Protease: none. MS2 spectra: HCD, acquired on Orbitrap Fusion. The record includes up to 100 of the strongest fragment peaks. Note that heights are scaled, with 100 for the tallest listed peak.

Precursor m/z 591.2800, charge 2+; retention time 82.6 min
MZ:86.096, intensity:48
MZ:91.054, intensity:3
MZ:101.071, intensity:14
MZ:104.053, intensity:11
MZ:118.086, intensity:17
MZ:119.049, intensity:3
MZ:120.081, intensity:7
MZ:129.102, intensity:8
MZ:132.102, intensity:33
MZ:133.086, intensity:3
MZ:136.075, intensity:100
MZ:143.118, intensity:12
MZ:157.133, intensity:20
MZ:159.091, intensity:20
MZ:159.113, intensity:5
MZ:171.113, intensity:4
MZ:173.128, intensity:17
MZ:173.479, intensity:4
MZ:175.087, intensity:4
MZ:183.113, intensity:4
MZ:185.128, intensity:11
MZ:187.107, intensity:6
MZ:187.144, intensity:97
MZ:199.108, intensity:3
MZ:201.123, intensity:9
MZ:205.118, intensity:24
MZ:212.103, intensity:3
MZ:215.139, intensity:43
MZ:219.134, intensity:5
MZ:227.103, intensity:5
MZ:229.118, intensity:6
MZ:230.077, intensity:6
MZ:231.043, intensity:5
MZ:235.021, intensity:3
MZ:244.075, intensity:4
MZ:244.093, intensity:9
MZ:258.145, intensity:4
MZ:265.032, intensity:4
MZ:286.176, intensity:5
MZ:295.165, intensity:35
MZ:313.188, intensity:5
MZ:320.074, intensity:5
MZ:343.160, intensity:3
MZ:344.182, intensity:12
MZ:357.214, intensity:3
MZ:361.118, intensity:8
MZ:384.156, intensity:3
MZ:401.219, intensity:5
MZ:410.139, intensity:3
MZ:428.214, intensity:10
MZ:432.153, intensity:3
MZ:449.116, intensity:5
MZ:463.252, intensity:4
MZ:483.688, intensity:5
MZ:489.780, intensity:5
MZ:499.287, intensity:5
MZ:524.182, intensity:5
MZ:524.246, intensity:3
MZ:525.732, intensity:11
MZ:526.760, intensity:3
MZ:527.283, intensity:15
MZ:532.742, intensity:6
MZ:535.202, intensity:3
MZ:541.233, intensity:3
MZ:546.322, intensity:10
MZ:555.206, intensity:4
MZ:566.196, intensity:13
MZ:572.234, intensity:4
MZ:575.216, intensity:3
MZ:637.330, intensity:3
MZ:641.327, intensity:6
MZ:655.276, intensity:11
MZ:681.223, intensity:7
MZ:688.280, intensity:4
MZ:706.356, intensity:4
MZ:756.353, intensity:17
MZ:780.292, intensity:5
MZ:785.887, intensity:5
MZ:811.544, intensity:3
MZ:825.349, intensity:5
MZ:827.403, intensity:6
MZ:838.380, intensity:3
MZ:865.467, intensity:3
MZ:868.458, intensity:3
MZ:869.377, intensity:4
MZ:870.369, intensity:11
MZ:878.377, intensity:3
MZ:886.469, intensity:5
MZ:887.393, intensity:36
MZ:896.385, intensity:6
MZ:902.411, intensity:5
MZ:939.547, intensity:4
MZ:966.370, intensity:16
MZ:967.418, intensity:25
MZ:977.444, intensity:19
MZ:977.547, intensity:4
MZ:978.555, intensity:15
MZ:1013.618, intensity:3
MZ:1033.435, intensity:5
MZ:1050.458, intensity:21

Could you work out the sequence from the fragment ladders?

The precursor's neutral mass is 1180.545 Da, given m/z 591.2800 and charge 2+.

Starting from water plus a proton (19.018), the y series reads from the C-terminus:
y1 132.102: +113.084 = L/I
y2 295.165: +163.063 = Y
y4 541.233: +246.068 = a gap consistent with D + M
y5 655.276: +114.043 = N
y7 869.377: +214.101 = a gap consistent with D + V
Last y ion to MH+: 312.18 = an unassigned stretch

From a start of one proton (1.007), the b ions read from the N-terminal end:
b2 185.128: +184.121 = a gap consistent with A + L/I
b3 313.188: +128.060 = Q
b4 428.214: +115.026 = D
b5 527.283: +99.069 = V
b6 641.327: +114.044 = N
b7 756.353: +115.026 = D
b8 887.393: +131.040 = M
b9 1050.458: +163.065 = Y
Last b ion to whole peptide (MH+, less water): 113.08 = L/I

Result: (184.121 Da)QDVNDMYL, incomplete where a mass is shown. Leu and Ile weigh the same, so both are written L.

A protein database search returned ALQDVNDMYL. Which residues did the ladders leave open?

AL weighs 184.121, for the gap of 184.121.
Peptide mass: 1180.543 Da (calculated).

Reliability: 99%
Annotated peaks: 136.075 [Y immonium], 86.096 [L/I immonium], 887.393 [b8], 295.165 [y2], 132.102 [y1], 1050.458 [b9], 157.133 [a2], 756.353 [b7], 527.283 [b5], 101.071 [Q immonium], 870.369 [b8-NH3], 655.276 [y5], 104.053 [M immonium], 185.128 [b2], 428.214 [b4], 361.118 [int NDM], 641.327 [b6], 1033.435 [b9-NH3], 524.182 [int NDMY], 499.287 [a5], 313.188 [b3], 869.377 [y7], 541.233 [y4], 343.160 [int QDV], 410.139 [int DMY]